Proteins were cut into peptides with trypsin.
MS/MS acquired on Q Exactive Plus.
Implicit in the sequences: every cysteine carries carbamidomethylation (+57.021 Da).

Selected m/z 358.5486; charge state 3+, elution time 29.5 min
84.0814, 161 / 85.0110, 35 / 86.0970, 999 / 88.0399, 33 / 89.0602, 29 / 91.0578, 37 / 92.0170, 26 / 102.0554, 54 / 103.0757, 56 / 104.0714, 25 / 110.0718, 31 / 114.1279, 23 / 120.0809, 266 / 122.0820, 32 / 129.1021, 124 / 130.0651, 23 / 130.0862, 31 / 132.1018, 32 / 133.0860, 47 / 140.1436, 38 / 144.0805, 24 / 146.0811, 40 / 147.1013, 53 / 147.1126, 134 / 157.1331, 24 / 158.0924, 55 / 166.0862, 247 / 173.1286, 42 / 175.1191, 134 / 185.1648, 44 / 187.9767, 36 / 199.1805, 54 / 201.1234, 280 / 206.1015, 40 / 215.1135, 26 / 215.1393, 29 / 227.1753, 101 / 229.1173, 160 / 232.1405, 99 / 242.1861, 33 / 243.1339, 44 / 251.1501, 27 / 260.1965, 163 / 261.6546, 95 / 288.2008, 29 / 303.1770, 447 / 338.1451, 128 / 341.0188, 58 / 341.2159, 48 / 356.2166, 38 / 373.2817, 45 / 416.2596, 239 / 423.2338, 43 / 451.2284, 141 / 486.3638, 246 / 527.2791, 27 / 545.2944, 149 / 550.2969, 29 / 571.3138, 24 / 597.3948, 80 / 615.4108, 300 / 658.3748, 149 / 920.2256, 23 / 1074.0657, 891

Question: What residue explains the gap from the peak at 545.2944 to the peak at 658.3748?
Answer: The residue mass of leucine or isoleucine (L/I) is 113.0841, which matches the gap of 113.0804.

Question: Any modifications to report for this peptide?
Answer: Modifications to report: none.

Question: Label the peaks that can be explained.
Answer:
175.1191 → y1
232.1405 → y2
303.1770 → y3
416.2596 → y4
545.2944 → b5
658.3748 → b6
158.0924 → y1-NH3
215.1135 → y2-NH3
527.2791 → b5-H2O
84.0814 → imm K-NH3
86.0970 → imm L/I
88.0399 → imm D

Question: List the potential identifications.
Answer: KTISDIIAGR
Confidence in the match: 0.99

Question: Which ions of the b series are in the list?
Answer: b5 and b6.

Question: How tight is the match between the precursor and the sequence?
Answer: Compared with the calculated m/z (358.5486), the error amounts to -0.1 ppm.

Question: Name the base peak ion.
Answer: The ion imm L/I accounts for m/z 86.0970: the immonium ion of leucine or isoleucine.

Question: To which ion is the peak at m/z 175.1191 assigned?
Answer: m/z 175.1191 = y1; the last residue (R), charge 1+.